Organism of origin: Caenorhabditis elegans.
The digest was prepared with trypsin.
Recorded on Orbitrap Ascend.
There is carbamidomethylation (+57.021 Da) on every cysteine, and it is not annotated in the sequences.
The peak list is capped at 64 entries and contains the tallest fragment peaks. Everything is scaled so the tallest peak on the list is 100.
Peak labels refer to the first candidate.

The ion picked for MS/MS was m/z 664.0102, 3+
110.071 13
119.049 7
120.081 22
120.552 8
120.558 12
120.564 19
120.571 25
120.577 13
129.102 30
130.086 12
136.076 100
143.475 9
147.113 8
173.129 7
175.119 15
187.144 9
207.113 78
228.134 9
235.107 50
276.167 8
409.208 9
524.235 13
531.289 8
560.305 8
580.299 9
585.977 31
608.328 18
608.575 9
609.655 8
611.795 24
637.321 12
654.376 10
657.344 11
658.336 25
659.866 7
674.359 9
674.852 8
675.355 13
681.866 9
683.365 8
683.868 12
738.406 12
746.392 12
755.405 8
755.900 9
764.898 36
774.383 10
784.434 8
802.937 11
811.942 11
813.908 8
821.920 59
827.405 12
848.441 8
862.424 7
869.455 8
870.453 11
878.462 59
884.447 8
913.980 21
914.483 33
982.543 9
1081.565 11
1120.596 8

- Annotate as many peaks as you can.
  136.076,imm(Y)
207.113,a2+
821.920,y13++
878.462,y14++
235.107,b2+
764.898,y12++
914.483,y15++ M+1
585.977,y14+++
658.336,prec-NH3+++
120.081,imm(F)
913.980,y15++
110.071,imm(H)
524.235,y4+
683.868,y11++ M+1
637.321,y5+
1081.565,y9+
774.383,y6+
674.359,y11-H2O++
409.208,y3+
755.900,y12-H2O++
228.134,internal-LN
869.455,y7-H2O+
683.365,y11++
674.852,y11-NH3++
609.655,y15+++

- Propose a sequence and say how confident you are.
  YALNYQRPPLHIDKFD
Posterior probability: 99%